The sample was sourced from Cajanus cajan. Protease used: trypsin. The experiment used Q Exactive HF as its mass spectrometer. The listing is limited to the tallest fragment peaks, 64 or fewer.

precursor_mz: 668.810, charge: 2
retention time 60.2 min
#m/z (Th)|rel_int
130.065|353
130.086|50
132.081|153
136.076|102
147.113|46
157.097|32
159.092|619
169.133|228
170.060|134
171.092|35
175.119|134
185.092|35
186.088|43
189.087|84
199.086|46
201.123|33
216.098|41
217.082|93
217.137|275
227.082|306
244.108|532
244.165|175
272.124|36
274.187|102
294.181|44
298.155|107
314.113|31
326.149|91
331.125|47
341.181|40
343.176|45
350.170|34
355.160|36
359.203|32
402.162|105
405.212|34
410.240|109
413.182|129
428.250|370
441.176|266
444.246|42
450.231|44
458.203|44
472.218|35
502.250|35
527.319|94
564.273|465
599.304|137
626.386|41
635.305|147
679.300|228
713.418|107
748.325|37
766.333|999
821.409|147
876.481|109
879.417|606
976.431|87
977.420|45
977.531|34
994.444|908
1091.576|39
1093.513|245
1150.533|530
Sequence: WGVDLSDNSTSR
Posterior probability: 0.99
Formula: C55H85N17O22
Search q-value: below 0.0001
From protein: ER membrane protein complex subunit 4 (KK1_004963, A0A151TZC7)
Position in protein: 15-26
Measured neutral mass: 1335.605 Da
Peaks accounted for:
157.097 GV internal
159.092 Imm-W
175.119 y1
189.087 ST internal
201.123 LS internal
244.108 b2
272.124 GVD internal
343.176 b3
450.231 y4
458.203 b4
564.273 y5
679.300 y6
748.325 y7-H2O
766.333 y7
879.417 y8
976.431 y9-H2O
977.420 y9-NH3
994.444 y9
1093.513 y10
1150.533 y11